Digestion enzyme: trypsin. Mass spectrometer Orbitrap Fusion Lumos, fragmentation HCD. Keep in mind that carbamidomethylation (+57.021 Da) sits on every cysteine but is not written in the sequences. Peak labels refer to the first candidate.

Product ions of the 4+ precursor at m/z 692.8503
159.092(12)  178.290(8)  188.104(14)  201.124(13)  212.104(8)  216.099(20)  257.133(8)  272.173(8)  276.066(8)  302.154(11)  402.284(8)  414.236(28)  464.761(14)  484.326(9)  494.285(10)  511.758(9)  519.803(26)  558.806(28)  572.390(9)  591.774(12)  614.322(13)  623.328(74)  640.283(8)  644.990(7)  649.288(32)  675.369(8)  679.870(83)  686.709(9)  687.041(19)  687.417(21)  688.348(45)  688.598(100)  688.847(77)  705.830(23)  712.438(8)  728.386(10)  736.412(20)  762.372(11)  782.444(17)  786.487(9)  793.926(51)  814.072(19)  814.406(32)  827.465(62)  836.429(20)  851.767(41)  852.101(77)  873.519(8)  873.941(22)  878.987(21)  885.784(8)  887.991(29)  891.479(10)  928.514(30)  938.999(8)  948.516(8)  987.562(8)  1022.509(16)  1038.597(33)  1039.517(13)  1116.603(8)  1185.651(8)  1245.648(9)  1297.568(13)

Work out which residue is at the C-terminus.
R = arginine.

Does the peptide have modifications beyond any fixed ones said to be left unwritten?
No modifications to list.

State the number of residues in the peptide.
The peptide is 23 residues long.

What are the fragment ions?
688.598 precursor-NH3++++ | 679.870 y12++ | 688.847 precursor-NH3++++ iso1 | 852.101 y21+++ iso1 | 623.328 y11++ | 793.926 y14++ | 688.348 precursor-H2O++++ | 851.767 y21+++ | 814.406 y20+++ iso1 | 649.288 b10++ | 558.806 y10++ | 414.236 internal DAVK | 705.830 b11++ | 873.941 y15++ | 687.417 y6 | 736.412 y13++ | 216.099 b2 | 836.429 b7 | 814.072 y20+++ | 1022.509 b8 | 188.104 a2 | 614.322 y11-H2O++ | 1297.568 b10 | 591.774 b9++ | 159.092 imm W | 762.372 b12++ | 494.285 y9++ | 572.390 y5 | 484.326 y4-NH3 | 511.758 b8++ | 786.487 y7 | 1245.648 y11 | 987.562 y9 | 873.519 y8 | 402.284 y3 | 640.283 b10-H2O++ | 1116.603 y10 | 276.066 internal CD | 644.990 y16+++

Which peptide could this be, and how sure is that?
NTLLHEQWCDLLEENSVDAVKVR
How sure: secure

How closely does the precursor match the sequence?
The theoretical value, m/z 692.8473, yields a relative error of +4.4 ppm.

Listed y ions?
y3, y5, y6, y7, y8, y9, y10, y11, y12, y13, y14, y15, y16, y20 and y21.

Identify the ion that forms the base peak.
Peak m/z 688.598 -> precursor-NH3++++: the whole peptide after loss of ammonia.